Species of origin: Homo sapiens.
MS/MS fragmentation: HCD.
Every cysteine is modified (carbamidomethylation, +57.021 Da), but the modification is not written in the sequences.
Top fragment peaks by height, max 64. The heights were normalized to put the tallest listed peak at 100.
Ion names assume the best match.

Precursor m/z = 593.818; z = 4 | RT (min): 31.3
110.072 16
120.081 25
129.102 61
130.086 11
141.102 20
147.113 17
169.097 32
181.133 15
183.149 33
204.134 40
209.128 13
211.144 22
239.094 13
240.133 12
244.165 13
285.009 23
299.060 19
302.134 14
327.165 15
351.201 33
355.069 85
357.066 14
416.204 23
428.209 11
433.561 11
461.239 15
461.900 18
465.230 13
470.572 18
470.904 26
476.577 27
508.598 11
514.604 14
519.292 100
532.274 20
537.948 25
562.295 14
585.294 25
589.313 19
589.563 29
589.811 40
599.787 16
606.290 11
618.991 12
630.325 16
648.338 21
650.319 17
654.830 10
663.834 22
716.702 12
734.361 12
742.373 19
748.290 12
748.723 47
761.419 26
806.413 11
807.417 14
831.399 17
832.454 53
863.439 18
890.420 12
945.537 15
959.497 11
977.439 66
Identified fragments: 110.072 = immonium H; 120.081 = immonium F; 129.102 = y1-H2O; 130.086 = y1-NH3; 147.113 = y1; 204.134 = y2; 209.128 = b2-NH3; 240.133 = int PAA; 327.165 = int PAAS; 351.201 = y3; 476.577 = b14 3+; 519.292 = y5; 537.948 = b16 3+; 589.313 = parent-H2O 4+; 589.563 = parent-NH3 4+; 589.811 = parent-NH3 4+ iso1; 630.325 = y6-H2O; 648.338 = y6; 654.830 = b13-H2O 2+; 663.834 = b13 2+; 748.723 = y22 3+; 761.419 = y7; 806.413 = b16 2+; 832.454 = y8; 945.537 = y9; 959.497 = y18 2+
Sequence: KPAASPHAGRESHTLALEPAFGK
Certainty: near certain, 99%
Other possibilities: none found
Elemental formula: C105H166N32O31; Calculated mass: 2371.2397 Da; Intensity explained: 49%; Bond coverage: 11 of 22